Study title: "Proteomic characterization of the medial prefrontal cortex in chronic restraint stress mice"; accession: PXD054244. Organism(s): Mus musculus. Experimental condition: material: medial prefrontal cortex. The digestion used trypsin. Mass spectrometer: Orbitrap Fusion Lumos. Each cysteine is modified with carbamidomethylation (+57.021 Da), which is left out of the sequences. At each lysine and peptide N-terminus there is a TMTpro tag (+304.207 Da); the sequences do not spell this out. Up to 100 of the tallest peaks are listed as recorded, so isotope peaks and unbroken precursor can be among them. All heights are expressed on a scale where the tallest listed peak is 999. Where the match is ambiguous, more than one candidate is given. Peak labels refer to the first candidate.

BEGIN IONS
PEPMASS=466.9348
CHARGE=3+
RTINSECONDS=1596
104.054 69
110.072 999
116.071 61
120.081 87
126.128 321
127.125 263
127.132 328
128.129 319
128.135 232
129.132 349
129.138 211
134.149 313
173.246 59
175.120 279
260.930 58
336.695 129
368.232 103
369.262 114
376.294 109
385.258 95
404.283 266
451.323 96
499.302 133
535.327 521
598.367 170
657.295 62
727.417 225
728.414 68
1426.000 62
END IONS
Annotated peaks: y(1) = 175.120, y(3) = 385.258, y(4) = 499.302, y(5) = 598.367, y(6) = 727.417, b(1) = 404.283, b(2) = 535.327, b(3)^2 = 336.695, y(3)-17 = 368.232, a(1) = 376.294, imm M = 104.054, imm H = 110.072, reporter ion = 126.128, reporter ion = 127.125, reporter ion = 127.132, reporter ion = 128.129, reporter ion = 128.135, reporter ion = 129.132, reporter ion = 129.138, reporter ion = 134.149
Interpretation: VMHEVNPIR
Match confidence: 0.99
Close rivals: nothing close
Chemical formula: C55[13C]7H104N16[15N]2O16S
Mass error: +3.7 ppm
Intensity explained: 89%
Bond coverage: 7 of 8
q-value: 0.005
From protein: Protocadherin-19 (Pcdh19, Q80TF3)
Protein positions: 1118-1126
Order taken from the database: P7-I8